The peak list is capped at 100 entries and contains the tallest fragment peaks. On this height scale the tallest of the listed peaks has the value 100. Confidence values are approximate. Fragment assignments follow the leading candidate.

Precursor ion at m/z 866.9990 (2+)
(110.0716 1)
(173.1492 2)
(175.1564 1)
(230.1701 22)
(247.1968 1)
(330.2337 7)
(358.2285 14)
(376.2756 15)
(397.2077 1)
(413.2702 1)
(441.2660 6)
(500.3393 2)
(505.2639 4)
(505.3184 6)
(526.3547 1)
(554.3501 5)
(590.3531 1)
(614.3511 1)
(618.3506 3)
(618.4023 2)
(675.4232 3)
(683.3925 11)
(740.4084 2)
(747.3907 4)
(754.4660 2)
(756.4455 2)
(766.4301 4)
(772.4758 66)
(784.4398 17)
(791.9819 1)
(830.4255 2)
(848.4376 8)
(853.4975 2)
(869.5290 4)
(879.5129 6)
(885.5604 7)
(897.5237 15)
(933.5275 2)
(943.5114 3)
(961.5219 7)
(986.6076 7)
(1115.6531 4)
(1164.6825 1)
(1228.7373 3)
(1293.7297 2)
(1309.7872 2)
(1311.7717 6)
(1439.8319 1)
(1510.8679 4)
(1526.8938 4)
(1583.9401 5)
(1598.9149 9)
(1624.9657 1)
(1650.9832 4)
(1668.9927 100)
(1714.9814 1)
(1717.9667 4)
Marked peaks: 376.2756 y(1) +K(tmt) | 505.3184 y(2) +E | 618.4023 y(3) +L | 675.4232 y(4) +G | 772.4758 y(5) +P | 885.5604 y(6) +I | 986.6076 y(7) +T | 1115.6531 y(8) +E | 1228.7373 y(9) +L | 358.2285 b(1) +(tmt)-Q | 505.2639 b(2) +M(ox) | 618.3506 b(3) +L | 747.3907 b(4) +E | 848.4376 b(5) +T | 961.5219 b(6) +I | 754.4660 y(5)-H2O | 1311.7717 y(10)-CH4SO | 441.2660 b(2)-CH4SO | 554.3501 b(3)-CH4SO | 683.3925 b(4)-CH4SO | 784.4398 b(5)-CH4SO | 830.4255 b(5)-H2O | 897.5237 b(6)-CH4SO | 943.5114 b(6)-H2O | 1164.6825 b(9)-CH4SO | 1293.7297 b(10)-CH4SO | 330.2337 a(1) | 590.3531 a(3) | 933.5275 a(6) | 397.2077 int PGLE | 230.1701 tag ion
Proposed sequence: (tmt)-QM(ox)LETIPGLEK(tmt)
Match confidence: firm
Lower-ranked matches: nothing close
PTMs: a TMT 6/10/11-plex tag on the N-terminus, oxidation on M2 and a TMT 6/10/11-plex tag on K11; Formula: C71[13C]8H135N15[15N]2O23S; Calculated mass: 1731.9847 Da; Mass error: -0.7 ppm; Intensity explained: 60%; Backbone bonds with an ion: 10 of 10; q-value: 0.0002; Precursor neutral mass: 1731.983 Da; Stretches of unproven order: none

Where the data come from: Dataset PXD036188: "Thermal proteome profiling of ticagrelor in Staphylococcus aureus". This sample is of Staphylococcus aureus origin. Recorded for this sample: tmt mix: ticagrelor doses and temperatures (2D thermal proteome profiling). The protein sample was treated with trypsin for digestion. The mass spectrometer used for acquisition was Q Exactive.